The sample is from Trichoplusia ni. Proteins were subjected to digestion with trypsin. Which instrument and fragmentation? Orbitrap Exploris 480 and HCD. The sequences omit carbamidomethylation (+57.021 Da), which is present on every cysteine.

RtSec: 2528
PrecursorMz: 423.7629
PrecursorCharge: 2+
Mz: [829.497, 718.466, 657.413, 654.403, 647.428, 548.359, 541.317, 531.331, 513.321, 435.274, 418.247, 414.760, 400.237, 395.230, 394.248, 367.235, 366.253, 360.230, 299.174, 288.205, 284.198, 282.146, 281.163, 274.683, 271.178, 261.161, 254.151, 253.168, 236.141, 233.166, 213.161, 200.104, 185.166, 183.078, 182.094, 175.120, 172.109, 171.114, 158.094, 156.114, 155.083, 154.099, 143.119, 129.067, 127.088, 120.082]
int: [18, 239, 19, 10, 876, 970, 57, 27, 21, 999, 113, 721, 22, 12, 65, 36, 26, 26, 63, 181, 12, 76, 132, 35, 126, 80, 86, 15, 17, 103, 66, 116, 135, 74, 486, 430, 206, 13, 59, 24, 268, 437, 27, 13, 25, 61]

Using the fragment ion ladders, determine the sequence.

Precursor: m/z 423.7629; charge: 2+; neutral mass: 845.511 Da.

y series, read from the C-terminus, beginning at water plus a proton (19.018):
y1 175.120: +156.102 = R
y2 288.205: +113.085 = L/I
y3 435.274: +147.069 = F
y4 548.359: +113.085 = L/I
y5 647.428: +99.069 = V
y6 718.466: +71.038 = A
The whole peptide (MH+) lies 128.05 above the last y ion, matching Q

In the b series, reading runs from the N-terminus and begins at a proton (1.007):
b2 200.104: +199.097 = a mass that would fit A + Q
b3 299.174: +99.070 = V

The peptide that matches is QAVIFLR, with a calculated mass of 845.512 Da. The masses do not tell L from I, so that choice is not read from the ladders.

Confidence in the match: 99%
Peak labels: 120.082 imm(F), 143.119 int. AV-CO, 158.094 y1-NH3, 171.114 int. AV, 172.109 a2, 175.120 y1, 182.094 b2-H2O, 183.078 b2-NH3, 185.166 int. VI-CO, 200.104 b2, 213.161 int. VI, 233.166 int. IF-CO, 261.161 int. IF, 271.178 a3, 274.683 y4(2+), 281.163 b3-H2O, 282.146 b3-NH3, 284.198 int. AVI, 288.205 y2, 299.174 b3, 360.230 int. VIF, 394.248 b4-H2O, 395.230 b4-NH3, 414.760 parent-H2O(2+), 418.247 y3-NH3, 435.274 y3, 531.331 y4-NH3, 541.317 b5-H2O, 548.359 y4, 647.428 y5, 654.403 b6-H2O, 718.466 y6